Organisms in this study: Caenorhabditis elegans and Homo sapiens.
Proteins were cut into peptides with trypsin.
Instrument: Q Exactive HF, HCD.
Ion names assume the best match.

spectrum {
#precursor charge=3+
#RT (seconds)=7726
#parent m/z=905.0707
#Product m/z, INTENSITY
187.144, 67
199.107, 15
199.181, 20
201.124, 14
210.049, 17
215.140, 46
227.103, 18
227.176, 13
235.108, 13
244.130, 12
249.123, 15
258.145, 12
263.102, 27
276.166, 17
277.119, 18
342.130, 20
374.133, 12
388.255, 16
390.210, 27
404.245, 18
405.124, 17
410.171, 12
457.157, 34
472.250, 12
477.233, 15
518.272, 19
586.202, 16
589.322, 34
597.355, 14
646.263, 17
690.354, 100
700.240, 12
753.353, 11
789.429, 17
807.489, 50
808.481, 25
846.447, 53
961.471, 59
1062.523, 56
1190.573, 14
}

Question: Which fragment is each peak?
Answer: y2 (276.17); y3 (390.21); y4 (518.27); y6 (690.35); y7 (789.43); y8 (846.45); y9 (961.47); y10 (1062.52); y11 (1190.57); b2 (215.14); b4 (477.23); b6 (753.35); a2 (187.14); PE-CO internal (199.11); VT internal (201.12); PE internal (227.10); FD-CO internal (235.11); FE-CO internal (249.12); GVT internal (258.15); FD internal (263.10); FE internal (277.12); PED internal (342.13); FDF internal (410.17); PEDD internal (457.16); PEDDE internal (586.20); PEDDEN internal (700.24)

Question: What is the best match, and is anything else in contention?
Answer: TLFDFEAPEDDENQTDGVTAQNTR
Confidence: 99%

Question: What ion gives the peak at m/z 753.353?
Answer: The peak at m/z 753.353 is the ion b6, which here means the first 6 residues (TLFDFE), charge 1+.